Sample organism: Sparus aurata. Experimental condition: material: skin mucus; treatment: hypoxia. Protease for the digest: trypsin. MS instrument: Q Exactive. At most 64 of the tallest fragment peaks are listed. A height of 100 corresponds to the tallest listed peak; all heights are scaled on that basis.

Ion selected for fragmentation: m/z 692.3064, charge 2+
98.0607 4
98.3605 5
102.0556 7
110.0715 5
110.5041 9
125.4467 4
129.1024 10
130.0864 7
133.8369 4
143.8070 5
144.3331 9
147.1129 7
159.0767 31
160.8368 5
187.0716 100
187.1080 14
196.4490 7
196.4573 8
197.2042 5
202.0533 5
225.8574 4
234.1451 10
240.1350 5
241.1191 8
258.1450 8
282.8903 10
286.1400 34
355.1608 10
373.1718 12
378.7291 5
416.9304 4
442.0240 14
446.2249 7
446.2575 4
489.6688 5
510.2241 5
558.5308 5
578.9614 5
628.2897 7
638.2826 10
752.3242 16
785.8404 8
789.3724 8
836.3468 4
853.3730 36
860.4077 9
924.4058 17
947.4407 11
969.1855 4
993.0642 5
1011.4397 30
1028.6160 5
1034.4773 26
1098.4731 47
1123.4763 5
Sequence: DAVSSATNQM[+15.9949]ESK, 99%
Molecular formula: C53H90N16O25S
Monoisotopic mass: 1382.5984 Da
Explained intensity: 73%
Protein's organism: Sparus aurata
Neutral mass: 1382.598 Da
Labelled peaks: 147.1129 [y1] | 234.1451 [y2] | 510.2241 [y4] | 638.2826 [y5] | 752.3242 [y6] | 853.3730 [y7] | 924.4058 [y8] | 1011.4397 [y9] | 1098.4731 [y10] | 187.0716 [b2] | 286.1400 [b3] | 373.1718 [b4] | 129.1024 [y1-18] | 130.0864 [y1-17] | 446.2249 [y4-64] | 789.3724 [y7-64] | 836.3468 [y7-17] | 860.4077 [y8-64] | 947.4407 [y9-64] | 1034.4773 [y10-64] | 355.1608 [b4-18] | 159.0767 [a2] | 258.1450 [a3] | 187.1080 [VS internal] | 102.0556 [imm. E]